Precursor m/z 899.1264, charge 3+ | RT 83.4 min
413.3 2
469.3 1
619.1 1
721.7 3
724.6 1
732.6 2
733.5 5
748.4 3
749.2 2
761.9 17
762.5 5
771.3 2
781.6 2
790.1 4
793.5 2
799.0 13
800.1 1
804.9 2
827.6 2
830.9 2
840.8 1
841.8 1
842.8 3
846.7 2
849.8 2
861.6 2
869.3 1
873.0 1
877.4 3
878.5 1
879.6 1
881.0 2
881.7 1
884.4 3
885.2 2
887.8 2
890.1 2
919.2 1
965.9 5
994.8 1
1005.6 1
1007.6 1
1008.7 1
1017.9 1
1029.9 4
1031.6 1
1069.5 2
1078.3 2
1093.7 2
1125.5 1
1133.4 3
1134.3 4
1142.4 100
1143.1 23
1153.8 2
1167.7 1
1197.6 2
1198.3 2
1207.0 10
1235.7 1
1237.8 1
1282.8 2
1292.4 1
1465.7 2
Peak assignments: b4 413.3; y12 2+ 721.7; b7-H2O 748.4; b7-H2O M+1 749.2; y19 3+ or y13-H2O 2+ 761.9; y20-H2O 3+ 799.0; y14 2+ 827.6; y15 2+ 884.4; y16 2+ 965.9; y17 2+ 1029.9; y18 2+ 1093.7; y19 2+ 1142.4; b20 2+ 1153.8; y20 2+ 1207.0; y22-H2O 2+ 1282.8
Candidate sequences:
1. LGLEPQQYILVSAHREENIDNEK, confident
Calculated monoisotopic mass: 2694.3613 Da; Precursor error: -1.5 ppm; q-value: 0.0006; Order not shown by the fragments: L1-L3, L10-V11, S12-D20, N21-K23

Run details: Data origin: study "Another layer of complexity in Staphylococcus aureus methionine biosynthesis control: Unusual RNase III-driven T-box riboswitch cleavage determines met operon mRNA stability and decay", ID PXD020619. The sample originates from Staphylococcus aureus subsp. aureus str. Newman. Peptides were produced with trypsin as the protease. The technique used to fragment the peptides was CID. The fragment scans are low resolution (about ±0.5 m/z).